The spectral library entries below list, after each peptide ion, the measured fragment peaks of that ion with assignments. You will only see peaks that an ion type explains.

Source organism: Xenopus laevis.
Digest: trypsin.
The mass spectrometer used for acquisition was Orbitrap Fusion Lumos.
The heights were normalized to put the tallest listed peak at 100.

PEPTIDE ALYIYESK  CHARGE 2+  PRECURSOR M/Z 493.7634
{157.1337, 100} (a2)
{136.0759, 62} (Imm-Y)
{185.1287, 29} (b2)
{234.1452, 27} (y2)
{249.1602, 25} (internal LY-CO)
{277.1552, 14} (internal LY)
{526.2510, 14} (y4)
{802.3971, 11} (y6)
{639.3345, 7} (y5)
{129.1024, 7} (y1-H2O)
{147.1130, 6} (y1)
{345.1775, 6} (y3-H2O)
{363.1883, 6} (y3)
{293.1136, 5} (internal YE)
{216.1346, 5} (y2-H2O)
{348.1931, 4} (b3)
{265.1190, 2} (internal YE-CO)
{380.1458, 2} (internal YES)
{440.2181, 2} (internal YIY)
{130.0864, 2} (y1-NH3)
{569.2595, 1} (internal YIYE)
ID confidence: 99%

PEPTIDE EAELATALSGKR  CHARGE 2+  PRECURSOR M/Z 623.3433
{330.1294, 100} (b3)
{732.4357, 76} (y7)
{201.0867, 74} (b2)
{803.4727, 72} (y8)
{183.0760, 57} (b2-H2O)
{312.1188, 43} (b3-H2O)
{173.0918, 42} (a2)
{631.3889, 39} (y6)
{175.1187, 37} (y1)
{447.2671, 32} (y4)
{102.0547, 30} (a1)
{916.5532, 27} (y9)
{243.1340, 26} (internal EL)
{425.2027, 26} (b4-H2O)
{560.3519, 25} (y5)
{360.2356, 19} (y3)
{314.1704, 13} (internal AEL)
{443.2140, 13} (b4)
{215.1387, 11} (internal EL-CO)
{614.3356, 9} (prec-H2O^2)
{385.2095, 8} (internal AELA)
{785.4626, 8} (y8-H2O)
{514.2466, 7} (b5)
{185.1288, 7} (internal LA)
{415.2205, 6} (a4)
{1045.5940, 6} (y10)
{597.2886, 6} (b6-H2O)
{458.7826, 5} (y9^2)
{157.1339, 5} (internal LA-CO)
{302.1316, 5} (a3)
{486.2579, 4} (a5)
{496.2410, 4} (b5-H2O)
ID confidence: 99%